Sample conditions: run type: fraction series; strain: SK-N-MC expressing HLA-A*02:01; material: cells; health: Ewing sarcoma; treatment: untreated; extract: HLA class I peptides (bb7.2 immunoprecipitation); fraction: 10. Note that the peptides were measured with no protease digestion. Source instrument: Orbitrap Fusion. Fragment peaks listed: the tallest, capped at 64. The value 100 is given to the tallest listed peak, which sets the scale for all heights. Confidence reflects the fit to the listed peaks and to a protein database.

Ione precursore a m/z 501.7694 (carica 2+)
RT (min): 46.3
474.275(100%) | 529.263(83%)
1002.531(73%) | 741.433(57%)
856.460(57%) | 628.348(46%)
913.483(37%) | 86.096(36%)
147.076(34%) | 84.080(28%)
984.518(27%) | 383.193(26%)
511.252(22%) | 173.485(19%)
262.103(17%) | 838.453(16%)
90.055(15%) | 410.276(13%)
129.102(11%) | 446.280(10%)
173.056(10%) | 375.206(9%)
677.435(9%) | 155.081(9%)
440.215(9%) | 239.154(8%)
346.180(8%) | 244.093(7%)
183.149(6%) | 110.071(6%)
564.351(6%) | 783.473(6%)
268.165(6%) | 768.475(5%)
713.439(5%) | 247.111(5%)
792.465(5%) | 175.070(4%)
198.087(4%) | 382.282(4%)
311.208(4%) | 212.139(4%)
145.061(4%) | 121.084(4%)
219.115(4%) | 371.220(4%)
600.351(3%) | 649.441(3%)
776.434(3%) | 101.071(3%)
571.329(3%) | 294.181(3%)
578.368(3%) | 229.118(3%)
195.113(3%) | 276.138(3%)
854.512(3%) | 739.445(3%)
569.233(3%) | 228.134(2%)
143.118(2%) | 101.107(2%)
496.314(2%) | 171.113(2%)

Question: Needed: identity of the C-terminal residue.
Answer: Alanine, written A.

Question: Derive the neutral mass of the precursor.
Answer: 1001.524 Da, i.e. (m/z − 1.00728) × 2.

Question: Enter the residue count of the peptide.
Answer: Number of residues: 10.

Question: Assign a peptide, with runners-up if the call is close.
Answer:
1) KM[Oxidation]VVPGLDGA [high, 99%]

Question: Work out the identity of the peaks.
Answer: 84.080: imm. K-NH3 | 86.096: imm. L/I | 90.055: y1 | 101.107: a1 | 143.118: internal GL-CO | 145.061: internal DG-CO | 147.076: y2 | 155.081: internal PG | 171.113: internal GL | 173.056: internal DG | 212.139: b2-CH4SO | 219.115: internal M[Oxidation]V-CO | 229.118: internal LD | 244.093: y3-H2O | 247.111: internal M[Oxidation]V | 262.103: y3 | 268.165: internal PGL | 276.138: b2 | 311.208: b3-CH4SO | 346.180: internal M[Oxidation]VV | 371.220: b7(2+) | 375.206: b3 | 383.193: internal PGLD | 410.276: b4-CH4SO | 440.215: internal PGLDG | 446.280: a4 | 474.275: b4 | 511.252: y6-H2O | 529.263: y6 | 564.351: b6-CH4SO | 571.329: b5 | 600.351: a6 | 628.348: b6 | 677.435: b7-CH4SO | 713.439: a7 | 741.433: b7 | 792.465: b8-CH4SO | 838.453: b8-H2O | 856.460: b8 | 913.483: b9 | 1002.531: precursor